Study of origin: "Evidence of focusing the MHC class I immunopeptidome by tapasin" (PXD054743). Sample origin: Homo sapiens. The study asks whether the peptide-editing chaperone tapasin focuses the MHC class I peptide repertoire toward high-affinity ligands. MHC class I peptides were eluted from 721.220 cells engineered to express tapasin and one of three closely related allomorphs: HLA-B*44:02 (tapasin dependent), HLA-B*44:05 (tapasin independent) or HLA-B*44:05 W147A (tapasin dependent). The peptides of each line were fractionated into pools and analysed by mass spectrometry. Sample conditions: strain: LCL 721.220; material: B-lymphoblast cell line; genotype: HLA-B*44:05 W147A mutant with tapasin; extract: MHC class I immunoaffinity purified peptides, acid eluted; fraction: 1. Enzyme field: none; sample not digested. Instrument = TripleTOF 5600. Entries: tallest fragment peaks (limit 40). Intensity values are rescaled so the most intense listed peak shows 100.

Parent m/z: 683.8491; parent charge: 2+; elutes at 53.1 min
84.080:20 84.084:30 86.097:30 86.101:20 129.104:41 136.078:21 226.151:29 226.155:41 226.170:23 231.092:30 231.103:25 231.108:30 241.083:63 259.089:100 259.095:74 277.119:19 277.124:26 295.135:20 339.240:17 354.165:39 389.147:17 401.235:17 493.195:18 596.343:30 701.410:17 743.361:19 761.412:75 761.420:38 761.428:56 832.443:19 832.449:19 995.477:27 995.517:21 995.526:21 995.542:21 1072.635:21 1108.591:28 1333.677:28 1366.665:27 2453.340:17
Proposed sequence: EEIYAPKLQEF, 0.90
Calculated mass: 1365.6816 Da
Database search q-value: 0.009
Protein match: G1/S-specific cyclin-E2 (CCNE2, O96020)
Measured neutral mass: 1365.684 Da
Order taken from the database: P6-F11
Identified fragments: 84.080 immonium K-17 | 86.097 immonium L/I | 136.078 immonium Y | 241.083 b2-18 | 259.095 b2 | 277.119 y2-18 | 339.240 PKL internal | 354.165 b3-18 | 596.343 PKLQE internal | 761.420 y6 | 832.449 y7 | 995.517 y8 | 1108.591 y9